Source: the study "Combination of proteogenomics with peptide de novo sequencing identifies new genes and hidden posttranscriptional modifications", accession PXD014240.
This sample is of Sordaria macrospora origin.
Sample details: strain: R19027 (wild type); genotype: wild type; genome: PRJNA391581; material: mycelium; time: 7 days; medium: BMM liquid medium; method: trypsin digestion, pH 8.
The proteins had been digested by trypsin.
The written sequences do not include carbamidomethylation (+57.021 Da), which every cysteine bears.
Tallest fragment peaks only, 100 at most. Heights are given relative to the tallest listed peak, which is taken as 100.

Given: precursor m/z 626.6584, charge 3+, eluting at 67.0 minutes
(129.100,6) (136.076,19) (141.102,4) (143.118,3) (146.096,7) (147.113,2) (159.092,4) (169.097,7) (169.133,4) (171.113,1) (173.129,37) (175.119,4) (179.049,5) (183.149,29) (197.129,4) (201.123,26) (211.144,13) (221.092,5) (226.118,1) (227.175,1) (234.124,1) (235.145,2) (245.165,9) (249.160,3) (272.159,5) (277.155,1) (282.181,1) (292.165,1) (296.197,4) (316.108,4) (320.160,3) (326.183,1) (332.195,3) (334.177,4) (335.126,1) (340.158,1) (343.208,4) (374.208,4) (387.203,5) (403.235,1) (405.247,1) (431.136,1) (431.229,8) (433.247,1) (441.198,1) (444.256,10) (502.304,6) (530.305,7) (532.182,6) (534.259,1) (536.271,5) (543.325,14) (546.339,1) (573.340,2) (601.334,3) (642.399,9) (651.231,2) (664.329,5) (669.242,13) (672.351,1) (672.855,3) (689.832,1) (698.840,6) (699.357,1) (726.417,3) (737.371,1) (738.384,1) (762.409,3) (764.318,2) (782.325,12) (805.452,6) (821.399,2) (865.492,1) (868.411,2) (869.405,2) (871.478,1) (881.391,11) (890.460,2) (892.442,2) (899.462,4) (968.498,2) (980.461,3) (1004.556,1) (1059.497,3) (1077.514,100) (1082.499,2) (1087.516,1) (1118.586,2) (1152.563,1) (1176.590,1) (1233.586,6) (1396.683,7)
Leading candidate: SIAPIYGVPVVLHTDHC
Est. probability: 99%
Also possible: none found
PTMs: only the fixed ones; Monoisotopic mass: 1876.9506 Da; Bonds covered: 14 of 16; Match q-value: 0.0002; Protein: Fructose-bisphosphate aldolase (SMACR_08213, A0A8S8ZDL3); Protein positions: 98-114; Precursor neutral mass: 1876.953 Da
Fragment annotation:
imm. Y	136.08
internal AP-CO	141.10
internal AP	169.10
internal VP-CO	169.13
a2	173.13
y1	179.05
internal PI-CO	183.15
internal VP	197.13
b2	201.12
internal PI	211.14
internal YG	221.09
internal IY-CO	249.16
b3	272.16
internal IY	277.16
internal IAP	282.18
internal VPV	296.20
y2	316.11
internal YGV	320.16
internal IYG	334.18
y5 2+	335.13
internal PIY	374.21
y3	431.14
internal PIYG	431.23
internal IYGV	433.25
y7 2+	441.20
y4	532.18
y14 3+	536.27
internal PVVLH	546.34
y5-H2O	651.23
y5	669.24
y12-H2O 2+	689.83
y12 2+	698.84
y6-H2O	764.32
y6	782.33
y7	881.39
y8	980.46
y9-H2O	1059.50
y9	1077.51
y10	1176.59
y11	1233.59
y12	1396.68